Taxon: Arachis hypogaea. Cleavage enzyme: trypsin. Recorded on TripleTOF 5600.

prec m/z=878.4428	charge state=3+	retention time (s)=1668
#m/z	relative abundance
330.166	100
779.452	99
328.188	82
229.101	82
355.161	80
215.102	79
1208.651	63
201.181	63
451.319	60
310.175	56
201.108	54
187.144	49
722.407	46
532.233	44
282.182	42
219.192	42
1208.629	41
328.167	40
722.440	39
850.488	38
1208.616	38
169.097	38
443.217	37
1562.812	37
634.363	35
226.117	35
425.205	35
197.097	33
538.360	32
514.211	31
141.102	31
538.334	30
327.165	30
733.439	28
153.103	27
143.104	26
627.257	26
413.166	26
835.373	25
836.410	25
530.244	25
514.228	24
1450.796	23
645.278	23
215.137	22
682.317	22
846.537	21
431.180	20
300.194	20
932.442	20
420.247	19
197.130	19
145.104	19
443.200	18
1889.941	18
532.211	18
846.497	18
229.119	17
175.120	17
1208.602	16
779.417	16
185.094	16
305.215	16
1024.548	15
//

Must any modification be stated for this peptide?
Yes, record acetylation on the N-terminus and an iTRAQ 8-plex tag on K24.

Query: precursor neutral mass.
From (m/z − 1.00728) × 3 we get 2632.307 Da.

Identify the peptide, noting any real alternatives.
[Acetyl]-ATLDSDVPMVPAGEPSSSAGPSSK[iTRAQ8plex]
Match confidence: very high

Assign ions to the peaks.
mz,ion
215.102,b2
226.117,int(PAG)
300.194,a3
305.215,cleaved tag
310.175,b3-H2O
328.188,b3
330.166,int(TLD)
355.161,int(PAGE)
425.205,b4-H2O
431.180,int(LDSD)
443.200,int(DVPM)
443.217,b4
451.319,y1
530.244,b5
538.360,y2
627.257,b6-H2O
645.278,b6
722.440,y4
779.452,y5
850.488,y6
1024.548,y8
1208.651,y10
1562.812,y14
1889.941,y17

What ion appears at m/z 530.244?
The annotation at m/z 530.244 is b5, which stands for the first 5 residues (ATLDS), charge 1+.

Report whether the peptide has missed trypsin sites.
Missed sites: 0.